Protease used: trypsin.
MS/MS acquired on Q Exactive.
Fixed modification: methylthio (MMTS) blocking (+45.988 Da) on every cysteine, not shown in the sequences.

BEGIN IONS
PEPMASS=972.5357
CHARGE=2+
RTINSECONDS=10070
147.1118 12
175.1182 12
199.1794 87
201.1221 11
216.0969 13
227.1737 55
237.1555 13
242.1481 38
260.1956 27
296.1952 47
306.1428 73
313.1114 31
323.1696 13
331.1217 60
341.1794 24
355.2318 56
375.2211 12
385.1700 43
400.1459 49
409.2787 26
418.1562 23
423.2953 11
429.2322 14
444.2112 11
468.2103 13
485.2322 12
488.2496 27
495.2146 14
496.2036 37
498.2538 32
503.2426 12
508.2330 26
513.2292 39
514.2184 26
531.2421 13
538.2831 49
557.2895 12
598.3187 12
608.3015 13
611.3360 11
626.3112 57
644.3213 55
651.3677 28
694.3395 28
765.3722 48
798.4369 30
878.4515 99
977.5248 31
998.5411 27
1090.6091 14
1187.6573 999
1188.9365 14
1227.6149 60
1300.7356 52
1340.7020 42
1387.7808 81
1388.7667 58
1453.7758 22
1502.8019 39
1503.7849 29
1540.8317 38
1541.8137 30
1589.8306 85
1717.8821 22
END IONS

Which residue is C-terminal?
Arginine [R].

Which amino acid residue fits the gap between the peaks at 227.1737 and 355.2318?
Gap 128.0581: glutamine (Q), residue mass 128.0586.

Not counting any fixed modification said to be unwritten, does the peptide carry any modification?
None to report.

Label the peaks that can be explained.
1187.6573 -> y11, 878.4515 -> y8, 199.1794 -> a2, 1589.8306 -> y15, 1387.7808 -> y13, 331.1217 -> int. QSD, 626.3112 -> b6-H2O, 355.2318 -> b3, 227.1737 -> b2, 644.3213 -> b6, 1300.7356 -> y12, 765.3722 -> y7, 1502.8019 -> y14, 242.1481 -> int. IQ, 313.1114 -> int. QSD-H2O, 977.5248 -> y9, 694.3395 -> y6, 508.2330 -> y4, 418.1562 -> int. QSDS, 1717.8821 -> y16, 1090.6091 -> y10, 216.0969 -> int. QS, 175.1182 -> y1, 557.2895 -> b5, 201.1221 -> int. SI, 423.2953 -> int. IPLV

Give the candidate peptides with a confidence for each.
1. LIQSDSIPLVLASVACIR, probability 0.99